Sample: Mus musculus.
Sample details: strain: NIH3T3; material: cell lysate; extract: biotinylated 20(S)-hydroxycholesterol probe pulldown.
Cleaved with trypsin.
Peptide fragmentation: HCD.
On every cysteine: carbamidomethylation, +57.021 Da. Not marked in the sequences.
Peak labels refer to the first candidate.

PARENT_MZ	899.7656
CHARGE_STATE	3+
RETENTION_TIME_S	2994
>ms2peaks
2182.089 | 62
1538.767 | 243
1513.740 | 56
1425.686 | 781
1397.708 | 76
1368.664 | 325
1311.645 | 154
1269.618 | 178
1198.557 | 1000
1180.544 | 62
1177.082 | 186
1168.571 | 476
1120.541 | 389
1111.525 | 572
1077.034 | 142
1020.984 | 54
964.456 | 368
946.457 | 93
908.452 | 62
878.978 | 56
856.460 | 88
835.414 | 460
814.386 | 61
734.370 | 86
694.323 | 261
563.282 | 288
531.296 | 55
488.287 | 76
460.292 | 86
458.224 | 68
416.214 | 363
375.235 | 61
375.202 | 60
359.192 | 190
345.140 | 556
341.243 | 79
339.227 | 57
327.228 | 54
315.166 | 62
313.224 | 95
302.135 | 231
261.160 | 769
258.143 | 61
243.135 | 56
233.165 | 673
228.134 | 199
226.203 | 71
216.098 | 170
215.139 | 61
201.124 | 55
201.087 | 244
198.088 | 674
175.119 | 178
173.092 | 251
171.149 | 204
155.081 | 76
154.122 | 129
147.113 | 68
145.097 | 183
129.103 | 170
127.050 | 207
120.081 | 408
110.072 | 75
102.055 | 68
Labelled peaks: {"147.113": "y1", "359.192": "y3", "416.214": "y4", "563.282": "y5", "694.323": "y6", "908.452": "y8", "1168.571": "y10", "1269.618": "y11", "1397.708": "y12", "1120.541": "y19++", "1177.082": "y20++", "216.098": "b2", "345.140": "b3", "458.224": "b4", "129.103": "y1-H2O", "1111.525": "y19-H2O++", "198.088": "b2-H2O", "102.055": "Imm-E", "110.072": "Imm-H", "120.081": "Imm-F"}
Possible identities:
  [Carbamyl]-TAELSLDQFHDKTPYTIMFGPDK (prob. 0.90)
Modifications: carbamylation on the N-terminus
Share of listed intensity explained: 39%
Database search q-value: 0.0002
Taxon: Mus musculus
Observed mass: 2696.275 Da